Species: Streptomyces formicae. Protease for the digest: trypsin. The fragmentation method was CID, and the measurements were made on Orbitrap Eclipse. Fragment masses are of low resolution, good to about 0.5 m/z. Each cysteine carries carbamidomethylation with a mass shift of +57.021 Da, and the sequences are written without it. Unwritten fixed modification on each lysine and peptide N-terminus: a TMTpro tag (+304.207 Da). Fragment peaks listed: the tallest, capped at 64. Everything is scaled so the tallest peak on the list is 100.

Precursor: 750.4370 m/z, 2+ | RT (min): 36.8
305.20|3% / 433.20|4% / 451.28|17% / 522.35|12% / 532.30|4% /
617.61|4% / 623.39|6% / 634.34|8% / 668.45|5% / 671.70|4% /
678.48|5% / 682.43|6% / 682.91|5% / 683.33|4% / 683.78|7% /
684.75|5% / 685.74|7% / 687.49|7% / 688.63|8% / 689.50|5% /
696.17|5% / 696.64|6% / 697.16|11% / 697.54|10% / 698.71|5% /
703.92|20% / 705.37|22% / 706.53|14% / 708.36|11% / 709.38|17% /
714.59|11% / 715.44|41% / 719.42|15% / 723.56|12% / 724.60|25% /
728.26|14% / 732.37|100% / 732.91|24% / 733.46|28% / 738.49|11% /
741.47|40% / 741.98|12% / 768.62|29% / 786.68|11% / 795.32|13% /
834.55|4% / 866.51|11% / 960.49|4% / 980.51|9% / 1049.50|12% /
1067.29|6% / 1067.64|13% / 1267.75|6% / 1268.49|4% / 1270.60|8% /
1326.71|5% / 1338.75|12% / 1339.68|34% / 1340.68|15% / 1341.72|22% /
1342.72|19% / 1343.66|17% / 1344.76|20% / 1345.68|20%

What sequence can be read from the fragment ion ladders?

Given a precursor m/z of 750.4370 and a charge of 2+, the neutral mass equals 1498.859 Da.

Reading the y ions from the C-terminus, with water plus a proton (19.018) as the start:
y1 451.28: +432.26 = K(+304.21)
y2 522.35: +71.07 = A
y3 623.39: +101.04 = T
y? 866.51: +243.12 = a gap that could be D + Q, or E + N, or G + W, or R + S
y? 980.51: +114.00 = N
y? 1067.64: +87.13 = S
Difference between MH+ and the last y ion: 432.23 = Q with the terminal +304.21

b-ion series, N-terminus onward, starting at 1.007 (a proton):
b? 634.34: +633.33 = an open gap
b? 705.37: +71.03 = A
b? 1049.50: +344.13 = an open gap
Subtracting water and the last b ion from MH+: 432.36 = K(+304.21)

Joining the ladders at b 705.37 and y 623.39: 172.11 = a gap that could be A + T, or D + G

Putting the steps together: QSNA<172.11>TAK. This is not a full sequence.

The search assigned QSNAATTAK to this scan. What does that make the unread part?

The gap of 172.11 is AT, calculated 172.085.
The whole peptide comes to 1498.860 Da, against 1498.859 measured.

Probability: 99%
Interpreted peaks:
* 451.28 = y(1)
* 522.35 = y(2)
* 623.39 = y(3)
* 634.34 = b(3)
* 687.49 = b(4)-18
* 705.37 = b(4)
* 741.47 = precursor-18^2
* 866.51 = y(6)
* 960.49 = b(7)-18
* 980.51 = y(7)
* 1049.50 = b(8)
* 1067.64 = y(8)